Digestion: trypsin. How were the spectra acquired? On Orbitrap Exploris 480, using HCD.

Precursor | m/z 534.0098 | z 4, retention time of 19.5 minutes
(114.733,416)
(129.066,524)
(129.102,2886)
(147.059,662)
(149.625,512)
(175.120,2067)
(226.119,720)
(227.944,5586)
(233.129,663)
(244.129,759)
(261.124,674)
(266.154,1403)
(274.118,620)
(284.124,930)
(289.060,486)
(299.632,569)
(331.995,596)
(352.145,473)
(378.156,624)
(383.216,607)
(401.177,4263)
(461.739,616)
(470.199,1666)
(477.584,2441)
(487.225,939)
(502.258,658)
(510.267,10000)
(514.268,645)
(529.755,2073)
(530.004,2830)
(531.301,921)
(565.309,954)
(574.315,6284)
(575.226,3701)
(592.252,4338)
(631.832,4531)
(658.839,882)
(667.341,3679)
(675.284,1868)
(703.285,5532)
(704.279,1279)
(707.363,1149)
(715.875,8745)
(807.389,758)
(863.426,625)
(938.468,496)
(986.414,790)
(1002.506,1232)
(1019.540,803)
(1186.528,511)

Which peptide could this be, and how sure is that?
REDC(pam)QPADKPYIDEARR - good, 90%

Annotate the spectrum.
* 175.12 = y1
* 531.30 = y4
* 266.15 = y4^2
* 461.74 = y7^2
* 1019.54 = y8
* 510.27 = y8^2
* 574.32 = y9^2
* 383.22 = y9^3
* 631.83 = y10^2
* 667.34 = y11^2
* 715.88 = y12^2
* 477.58 = y12^3
* 401.18 = b3
* 575.23 = b4
* 703.29 = b5
* 352.15 = b5^2
* 986.41 = b8
* 514.27 = y4-NH3
* 1002.51 = y8-NH3
* 565.31 = y9-H2O^2
* 658.84 = y11-NH3^2
* 707.36 = y12-NH3^2
* 529.76 = precursor-NH3^4
* 226.12 = internal-QP
* 233.13 = internal-PY-CO
* 244.13 = internal-DK
* 261.12 = internal-PY
* 284.12 = internal-PAD
* 530.00 = precursor-NH3^4+i

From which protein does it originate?
Carboxymethylenebutenolidase homolog (Cmbl, G5B709, Heterocephalus glaber), residues 219 to 235.